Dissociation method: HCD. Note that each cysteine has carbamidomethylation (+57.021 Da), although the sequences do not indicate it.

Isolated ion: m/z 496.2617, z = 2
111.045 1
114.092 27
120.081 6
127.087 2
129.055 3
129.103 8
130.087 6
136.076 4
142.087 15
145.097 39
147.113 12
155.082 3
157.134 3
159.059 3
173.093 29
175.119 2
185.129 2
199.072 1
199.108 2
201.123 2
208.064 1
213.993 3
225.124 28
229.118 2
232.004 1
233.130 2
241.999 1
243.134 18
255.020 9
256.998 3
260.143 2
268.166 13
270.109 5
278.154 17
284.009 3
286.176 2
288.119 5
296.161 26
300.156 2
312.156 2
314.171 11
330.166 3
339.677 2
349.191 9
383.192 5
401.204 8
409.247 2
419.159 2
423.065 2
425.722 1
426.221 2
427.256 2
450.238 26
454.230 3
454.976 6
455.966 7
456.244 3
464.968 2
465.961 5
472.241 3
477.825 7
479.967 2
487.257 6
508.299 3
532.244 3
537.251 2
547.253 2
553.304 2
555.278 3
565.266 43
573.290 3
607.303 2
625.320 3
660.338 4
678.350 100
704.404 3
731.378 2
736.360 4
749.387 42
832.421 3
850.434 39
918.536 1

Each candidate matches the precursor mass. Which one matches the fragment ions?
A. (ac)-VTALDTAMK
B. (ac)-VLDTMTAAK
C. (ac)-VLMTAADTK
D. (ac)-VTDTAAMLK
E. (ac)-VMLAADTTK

Choice A ((ac)-VTALDTAMK). b and y ion matches: 14 for A, 4 for B, 5 for C, 6 for D and 4 for E.

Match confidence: 99%
Annotated peaks: 114.092 = a1, 129.103 = y1-18, 130.087 = y1-17, 142.087 = b1, 145.097 = int(TA-28), 147.113 = y1, 155.082 = int(TA-18), 157.134 = int(AL-28), 173.093 = int(TA), 185.129 = int(AL), 201.123 = int(LD-28), 225.124 = b2-18, 229.118 = int(LD), 243.134 = b2, 260.143 = y2-18, 270.109 = int(DTA-18), 278.154 = y2, 286.176 = a3, 288.119 = int(DTA), 296.161 = b3-18, 300.156 = int(ALD), 312.156 = int(LDT-18), 314.171 = b3, 330.166 = int(LDT), 339.677 = y6^2+, 349.191 = y3, 401.204 = int(TALD), 409.247 = b4-18, 419.159 = int(DTAM), 425.722 = y8^2+, 427.256 = b4, 450.238 = y4, 487.257 = p-18^2+, 547.253 = y5-18, 565.266 = y5, 625.320 = b6-18, 660.338 = y6-18, 678.350 = y6, 731.378 = y7-18, 749.387 = y7, 832.421 = y8-18, 850.434 = y8